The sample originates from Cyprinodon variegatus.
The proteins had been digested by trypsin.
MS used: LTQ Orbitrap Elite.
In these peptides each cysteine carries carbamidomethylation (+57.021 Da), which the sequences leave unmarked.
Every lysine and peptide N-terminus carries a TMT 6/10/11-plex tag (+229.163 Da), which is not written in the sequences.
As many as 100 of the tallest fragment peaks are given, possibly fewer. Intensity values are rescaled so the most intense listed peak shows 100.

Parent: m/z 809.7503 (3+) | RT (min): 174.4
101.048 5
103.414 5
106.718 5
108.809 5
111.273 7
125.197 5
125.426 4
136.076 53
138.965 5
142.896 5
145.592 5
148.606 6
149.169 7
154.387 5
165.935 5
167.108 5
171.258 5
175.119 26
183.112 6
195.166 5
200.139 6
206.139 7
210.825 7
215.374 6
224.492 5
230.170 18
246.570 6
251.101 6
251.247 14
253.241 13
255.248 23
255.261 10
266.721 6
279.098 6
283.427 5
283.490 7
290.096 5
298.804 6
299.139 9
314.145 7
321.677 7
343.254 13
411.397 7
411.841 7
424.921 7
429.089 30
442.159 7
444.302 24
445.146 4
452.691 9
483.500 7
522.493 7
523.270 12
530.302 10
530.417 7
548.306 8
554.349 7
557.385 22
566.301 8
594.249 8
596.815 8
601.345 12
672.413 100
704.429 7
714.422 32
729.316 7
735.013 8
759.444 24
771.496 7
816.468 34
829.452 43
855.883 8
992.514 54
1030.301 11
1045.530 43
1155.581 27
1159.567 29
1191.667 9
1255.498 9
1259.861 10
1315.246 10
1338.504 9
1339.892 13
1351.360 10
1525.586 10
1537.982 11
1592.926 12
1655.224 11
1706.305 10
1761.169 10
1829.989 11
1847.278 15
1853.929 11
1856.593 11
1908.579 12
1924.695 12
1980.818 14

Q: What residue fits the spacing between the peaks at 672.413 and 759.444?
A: The spacing comes out at 87.031. That corresponds to serine (S), residue mass 87.032.

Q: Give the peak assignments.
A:
mz,ion
136.076,Y immonium
175.119,y1
230.170,whole tag
251.101,internal YD-CO
279.098,internal YD
314.145,internal AQN
343.254,b1
442.159,internal YYD
444.302,b2
530.302,y4
557.385,b3
601.345,y5
672.413,b4
714.422,y6
759.444,b5
816.468,b6
829.452,y7
992.514,y8
1045.530,b8
1155.581,y9
1159.567,b9

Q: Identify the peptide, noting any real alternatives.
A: LTLDSGNDNLYYDLAQNLR [0.99]

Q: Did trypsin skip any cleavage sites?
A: No missed sites.

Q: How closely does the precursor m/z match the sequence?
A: theoretical_mz=809.7500; error=+0.4 ppm.

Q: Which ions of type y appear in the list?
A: y1, y4, y5, y6, y7, y8 and y9.